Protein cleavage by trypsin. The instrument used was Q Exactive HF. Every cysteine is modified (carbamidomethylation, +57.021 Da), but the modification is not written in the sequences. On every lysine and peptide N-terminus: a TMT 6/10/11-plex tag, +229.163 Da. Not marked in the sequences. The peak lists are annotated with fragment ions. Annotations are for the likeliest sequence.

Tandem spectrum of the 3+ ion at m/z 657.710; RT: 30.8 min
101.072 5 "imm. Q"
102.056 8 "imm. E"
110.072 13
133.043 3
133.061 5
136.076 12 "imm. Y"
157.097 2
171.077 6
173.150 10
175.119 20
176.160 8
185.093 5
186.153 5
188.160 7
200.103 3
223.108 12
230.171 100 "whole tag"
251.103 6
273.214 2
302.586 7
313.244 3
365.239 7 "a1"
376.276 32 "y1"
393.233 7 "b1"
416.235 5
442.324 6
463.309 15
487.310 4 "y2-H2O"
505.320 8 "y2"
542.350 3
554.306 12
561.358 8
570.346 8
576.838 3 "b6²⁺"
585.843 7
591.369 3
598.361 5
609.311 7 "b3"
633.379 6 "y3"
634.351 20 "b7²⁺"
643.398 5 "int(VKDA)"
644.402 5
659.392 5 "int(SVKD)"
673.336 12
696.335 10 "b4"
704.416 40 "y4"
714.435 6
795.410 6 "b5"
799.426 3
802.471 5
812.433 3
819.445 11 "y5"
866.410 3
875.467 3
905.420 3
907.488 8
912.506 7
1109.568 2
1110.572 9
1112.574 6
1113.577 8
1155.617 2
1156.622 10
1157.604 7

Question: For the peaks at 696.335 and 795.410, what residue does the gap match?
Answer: Peak-to-peak difference 99.075; matches valine (V), residue mass 99.068.

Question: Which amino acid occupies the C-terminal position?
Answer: It is lysine (K).

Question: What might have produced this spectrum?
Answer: YSESVKDAQEK [99%]